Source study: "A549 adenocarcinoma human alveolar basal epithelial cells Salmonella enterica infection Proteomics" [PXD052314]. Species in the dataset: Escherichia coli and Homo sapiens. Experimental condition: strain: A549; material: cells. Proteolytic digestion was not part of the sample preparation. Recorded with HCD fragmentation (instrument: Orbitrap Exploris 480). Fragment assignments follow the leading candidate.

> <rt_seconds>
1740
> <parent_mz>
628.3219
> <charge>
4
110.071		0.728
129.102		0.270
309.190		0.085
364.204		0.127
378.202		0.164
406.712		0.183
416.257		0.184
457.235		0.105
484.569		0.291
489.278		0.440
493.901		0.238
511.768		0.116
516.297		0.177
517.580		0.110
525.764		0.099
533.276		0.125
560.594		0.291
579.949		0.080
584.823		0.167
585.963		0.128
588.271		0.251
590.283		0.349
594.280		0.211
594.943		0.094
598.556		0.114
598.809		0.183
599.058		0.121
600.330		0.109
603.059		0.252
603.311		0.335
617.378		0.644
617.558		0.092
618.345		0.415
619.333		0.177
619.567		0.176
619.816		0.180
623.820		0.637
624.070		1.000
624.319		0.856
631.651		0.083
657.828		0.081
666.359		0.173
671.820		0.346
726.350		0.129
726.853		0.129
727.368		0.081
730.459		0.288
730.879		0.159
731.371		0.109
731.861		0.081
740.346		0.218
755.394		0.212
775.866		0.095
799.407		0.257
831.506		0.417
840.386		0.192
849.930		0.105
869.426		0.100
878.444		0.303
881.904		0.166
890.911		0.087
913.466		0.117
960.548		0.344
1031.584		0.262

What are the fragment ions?
489.28 → y4
617.38 → y5 +K
309.19 → y5^2+
730.46 → y6 +I
831.51 → y7 +T
416.26 → y7^2+
960.55 → y8 +E
1031.58 → y9 +A
516.30 → y9^2+
584.82 → y10^2+ +H
666.36 → y11^2+ +Y
730.88 → y12^2+ +E
799.41 → y13^2+ +H
533.28 → y13^3+
849.93 → y14^2+ +T
878.44 → y15^2+ +G
585.96 → y15^3+
631.65 → y16^3+ +H
755.39 → b6
378.20 → b6^2+
406.71 → b7^2+ +G
913.47 → b8 +T
457.24 → b8^2+
525.76 → b9^2+ +H
590.28 → b10^2+ +E
671.82 → b11^2+ +Y
740.35 → b12^2+ +H
493.90 → b12^3+
775.87 → b13^2+ +A
517.58 → b13^3+
840.39 → b14^2+ +E
560.59 → b14^3+
890.91 → b15^2+ +T
594.28 → b15^3+
600.33 → b5-H2O
881.90 → b15-H2O^2+
623.82 → parent-H2O^4+
624.07 → parent-NH3^4+
110.07 → Imm-H
624.32 → parent-NH3^4+ isotope

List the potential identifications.
* RLNFSHGTHEYHAETIKNVRT	99%

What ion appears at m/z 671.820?
At m/z 671.820 the ion is b11^2+, which denotes the first 11 residues (RLNFSHGTHEY), charge 2+.

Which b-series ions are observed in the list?
b6, b7, b8, b9, b10, b11, b12, b13, b14 and b15.

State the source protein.
Pyruvate kinase PKM (PKM, P14618, Homo sapiens), residues 73 to 93.